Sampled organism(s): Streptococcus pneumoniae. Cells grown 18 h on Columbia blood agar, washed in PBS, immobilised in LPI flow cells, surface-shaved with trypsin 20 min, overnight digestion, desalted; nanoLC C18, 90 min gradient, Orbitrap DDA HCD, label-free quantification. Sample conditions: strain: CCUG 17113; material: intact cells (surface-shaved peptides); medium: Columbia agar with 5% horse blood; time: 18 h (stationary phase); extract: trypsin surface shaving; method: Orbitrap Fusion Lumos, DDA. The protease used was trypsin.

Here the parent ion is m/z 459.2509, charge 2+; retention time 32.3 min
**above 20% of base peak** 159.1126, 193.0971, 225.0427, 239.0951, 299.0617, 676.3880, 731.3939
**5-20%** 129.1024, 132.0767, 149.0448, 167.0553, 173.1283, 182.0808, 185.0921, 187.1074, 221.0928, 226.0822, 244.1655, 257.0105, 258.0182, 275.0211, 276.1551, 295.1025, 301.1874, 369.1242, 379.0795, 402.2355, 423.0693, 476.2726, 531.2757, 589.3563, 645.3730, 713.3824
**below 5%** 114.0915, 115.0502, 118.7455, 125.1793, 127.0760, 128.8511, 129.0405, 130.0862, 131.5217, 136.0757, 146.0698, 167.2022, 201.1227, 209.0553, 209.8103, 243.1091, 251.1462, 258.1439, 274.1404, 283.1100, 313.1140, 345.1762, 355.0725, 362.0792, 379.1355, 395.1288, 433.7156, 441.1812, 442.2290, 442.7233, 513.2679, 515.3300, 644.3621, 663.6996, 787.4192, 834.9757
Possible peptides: {"SVSLETGPK": "firm"}
Molecular formula: C39H68N10O15; Calculated mass: 916.4866 Da; Bond coverage: 6 of 8; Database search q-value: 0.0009; Precursor neutral mass: 916.487 Da; Residues the ladder does not order: S1-V2, P8-K9
Matched peaks: 129.10: y1-18, 130.09: y1-17, 159.11: a2, 173.13: SL-28 internal, 187.11: b2, 201.12: SL internal, 244.17: y2, 274.14: b3, 301.19: y3, 402.24: y4, 513.27: y5-18, 531.28: y5, 644.36: y6, 713.38: y7-18, 731.39: y7